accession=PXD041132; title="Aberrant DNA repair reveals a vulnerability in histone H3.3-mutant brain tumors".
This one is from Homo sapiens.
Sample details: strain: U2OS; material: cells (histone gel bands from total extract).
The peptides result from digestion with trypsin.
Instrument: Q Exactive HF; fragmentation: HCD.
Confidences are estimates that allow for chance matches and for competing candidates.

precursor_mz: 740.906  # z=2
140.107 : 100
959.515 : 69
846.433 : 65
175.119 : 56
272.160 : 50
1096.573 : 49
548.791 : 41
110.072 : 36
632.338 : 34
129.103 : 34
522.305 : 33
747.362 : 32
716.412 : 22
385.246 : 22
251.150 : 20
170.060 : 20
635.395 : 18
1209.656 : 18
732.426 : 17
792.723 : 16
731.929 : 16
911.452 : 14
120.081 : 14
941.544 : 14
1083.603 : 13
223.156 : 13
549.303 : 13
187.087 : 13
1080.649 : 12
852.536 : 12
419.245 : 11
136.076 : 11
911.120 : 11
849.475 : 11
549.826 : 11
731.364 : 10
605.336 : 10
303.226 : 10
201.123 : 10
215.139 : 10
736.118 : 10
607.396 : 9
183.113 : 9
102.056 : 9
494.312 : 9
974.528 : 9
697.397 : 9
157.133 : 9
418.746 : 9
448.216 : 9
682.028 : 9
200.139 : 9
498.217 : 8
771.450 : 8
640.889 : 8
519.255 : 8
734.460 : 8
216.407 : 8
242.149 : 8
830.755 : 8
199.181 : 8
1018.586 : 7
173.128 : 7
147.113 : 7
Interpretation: SK[Propionyl]LHLVDLAGSER - 0.45; alternatively SK[Propionyl]IHLVDLAGSER - 0.45
The I/L forms fit the peaks equally well.
Measured neutral mass: 1479.797 Da
Explained peaks (first sequence):
y1 175.119
y4 448.216
y5 519.255
y6 632.338
y7 747.362
y8 846.433
y9 959.515
y10 1096.573
y10^2 548.791
y11 1209.656
y11^2 605.336
y12^2 697.397
b2 272.160
b3 385.246
b4 522.305
b5 635.395
b6 734.460
b7 849.475
a4 494.312
a5 607.396
internal-LH-CO 223.156
internal-LAG 242.149
internal-LH 251.150
Imm-E 102.056
Imm-H 110.072